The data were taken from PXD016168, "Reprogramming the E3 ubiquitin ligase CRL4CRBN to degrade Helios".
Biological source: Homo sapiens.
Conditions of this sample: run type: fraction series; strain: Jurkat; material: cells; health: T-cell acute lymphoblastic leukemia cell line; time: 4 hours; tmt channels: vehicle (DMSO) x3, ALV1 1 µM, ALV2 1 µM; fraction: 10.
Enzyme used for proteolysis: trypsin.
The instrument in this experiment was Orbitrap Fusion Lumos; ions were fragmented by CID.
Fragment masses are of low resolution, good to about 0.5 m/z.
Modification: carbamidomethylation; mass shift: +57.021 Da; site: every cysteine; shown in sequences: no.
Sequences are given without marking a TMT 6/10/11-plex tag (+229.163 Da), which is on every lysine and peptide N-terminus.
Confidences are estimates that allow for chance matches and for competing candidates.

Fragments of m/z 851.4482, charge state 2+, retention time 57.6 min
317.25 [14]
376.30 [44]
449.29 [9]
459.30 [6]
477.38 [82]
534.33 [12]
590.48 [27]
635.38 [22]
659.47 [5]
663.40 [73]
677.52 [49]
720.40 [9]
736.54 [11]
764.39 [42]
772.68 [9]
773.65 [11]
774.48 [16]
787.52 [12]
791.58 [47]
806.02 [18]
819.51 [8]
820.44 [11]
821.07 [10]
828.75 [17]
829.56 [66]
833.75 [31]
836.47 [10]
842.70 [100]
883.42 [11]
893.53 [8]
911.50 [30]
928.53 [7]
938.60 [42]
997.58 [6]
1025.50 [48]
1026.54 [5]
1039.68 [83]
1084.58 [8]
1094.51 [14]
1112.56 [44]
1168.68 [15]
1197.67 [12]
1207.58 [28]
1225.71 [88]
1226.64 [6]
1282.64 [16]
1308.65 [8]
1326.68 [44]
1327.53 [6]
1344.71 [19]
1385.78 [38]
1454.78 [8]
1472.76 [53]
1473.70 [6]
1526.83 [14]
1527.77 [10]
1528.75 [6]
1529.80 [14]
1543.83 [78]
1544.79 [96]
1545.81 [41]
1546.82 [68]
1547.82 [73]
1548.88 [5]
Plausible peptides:
* SCGETFNSITK: 99%
Mods: only the fixed ones
Molecular formula: C67[13C]8H122N16[15N]2O24S
Calculated monoisotopic mass: 1700.8809 Da
Matched intensity: 59%
Bond coverage: 10 of 10
From protein: FYVE, RhoGEF and PH domain-containing protein 3 (FGD3, Q5JSP0)
Precursor neutral mass: 1700.882 Da
Peak assignments: b1 317.25; y1 376.30; a2 449.29; b2-H2O 459.30; y2 477.38; b3 534.33; y3 590.48; a4 635.38; y4-H2O 659.47; b4 663.40; y4 677.52; b5 764.39; y5-NH3 774.48; y5 791.58; parent-H2O^2 842.70; b6-H2O 893.53; b6 911.50; y6 938.60; a7 997.58; b7 1025.50; b7 isotope 1026.54; y7 1039.68; a8 1084.58; b8-H2O 1094.51; b8 1112.56; y8 1168.68; a9 1197.67; b9-H2O 1207.58; y9 1225.71; y9 isotope 1226.64; b10-H2O 1308.65; b10 1326.68; b10 isotope 1327.53; y10 1385.78